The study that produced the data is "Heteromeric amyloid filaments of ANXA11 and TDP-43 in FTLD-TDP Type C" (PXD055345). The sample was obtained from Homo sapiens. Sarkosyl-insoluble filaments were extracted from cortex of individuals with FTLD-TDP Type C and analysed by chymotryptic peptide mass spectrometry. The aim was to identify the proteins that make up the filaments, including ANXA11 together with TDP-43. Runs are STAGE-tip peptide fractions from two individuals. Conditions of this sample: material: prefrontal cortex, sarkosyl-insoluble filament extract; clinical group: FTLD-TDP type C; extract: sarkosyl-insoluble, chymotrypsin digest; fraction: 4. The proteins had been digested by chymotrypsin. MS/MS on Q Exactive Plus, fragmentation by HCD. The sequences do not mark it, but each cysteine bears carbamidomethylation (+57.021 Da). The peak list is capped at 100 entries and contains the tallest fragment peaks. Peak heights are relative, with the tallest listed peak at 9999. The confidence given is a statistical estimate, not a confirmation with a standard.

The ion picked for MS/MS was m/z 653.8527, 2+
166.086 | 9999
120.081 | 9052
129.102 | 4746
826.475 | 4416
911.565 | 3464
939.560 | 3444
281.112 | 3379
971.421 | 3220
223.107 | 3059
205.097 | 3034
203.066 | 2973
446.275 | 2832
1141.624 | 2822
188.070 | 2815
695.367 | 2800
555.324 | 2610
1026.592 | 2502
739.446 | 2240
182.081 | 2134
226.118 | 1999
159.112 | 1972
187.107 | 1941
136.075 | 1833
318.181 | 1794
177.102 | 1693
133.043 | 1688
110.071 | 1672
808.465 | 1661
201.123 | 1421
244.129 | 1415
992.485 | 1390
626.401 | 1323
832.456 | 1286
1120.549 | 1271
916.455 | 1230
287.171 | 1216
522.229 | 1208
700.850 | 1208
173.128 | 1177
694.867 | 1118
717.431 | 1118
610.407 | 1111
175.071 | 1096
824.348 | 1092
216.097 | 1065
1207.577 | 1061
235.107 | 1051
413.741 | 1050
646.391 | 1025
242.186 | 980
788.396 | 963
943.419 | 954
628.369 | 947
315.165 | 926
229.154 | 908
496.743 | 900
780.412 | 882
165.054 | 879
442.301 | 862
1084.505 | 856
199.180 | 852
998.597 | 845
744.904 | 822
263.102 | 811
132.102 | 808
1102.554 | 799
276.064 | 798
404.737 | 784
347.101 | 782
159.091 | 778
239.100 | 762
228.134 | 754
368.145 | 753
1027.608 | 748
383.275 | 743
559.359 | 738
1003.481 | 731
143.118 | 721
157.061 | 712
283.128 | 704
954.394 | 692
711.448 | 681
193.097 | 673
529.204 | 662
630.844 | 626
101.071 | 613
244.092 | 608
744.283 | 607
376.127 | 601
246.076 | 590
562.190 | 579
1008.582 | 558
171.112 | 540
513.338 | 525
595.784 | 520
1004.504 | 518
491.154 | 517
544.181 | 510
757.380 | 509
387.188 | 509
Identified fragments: 166.09: y1 +F | 281.11: y2 +D | 368.15: y3 +S | 383.28: b3 +LLR | 610.41: b5 +VQ | 739.45: b6 +E | 826.48: b7 +S | 413.74: b7^2+ | 939.56: b8 +I | 1026.59: b9 +S | 1141.62: b10 +D | 263.10: y2-H2O | 808.47: b7-H2O | 404.74: b7-H2O^2+ | 1008.58: b9-H2O | 199.18: a2 | 711.45: a6 | 911.57: a8 | 998.60: a9 | 101.07: imm(Q) | 120.08: imm(F)
What it could be:
1. LLRVQESISDF	very strong
PTMs: none
Precursor error: -1.5 ppm
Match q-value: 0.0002
Source protein: Ryanodine receptor 2 (RYR2, Q92736)
Position in protein: 3878-3888
Protein's organism: Homo sapiens
Precursor neutral mass: 1305.691 Da
Stretches of unproven order: L1-R3, V4-Q5
Apparently also in the isolation window: VSGACDASIKLW (2+, m/z 653.83): 187.11: b2 | 205.10: y1 | 244.13: b3 | 315.17: b4 | 318.18: y2 | 446.28: y3 | 559.36: y4 | 646.39: y5 | 717.43: y6 | 832.46: y7 | 992.49: y8 | 1102.55: b11 | 1120.55: y10 | 1207.58: y11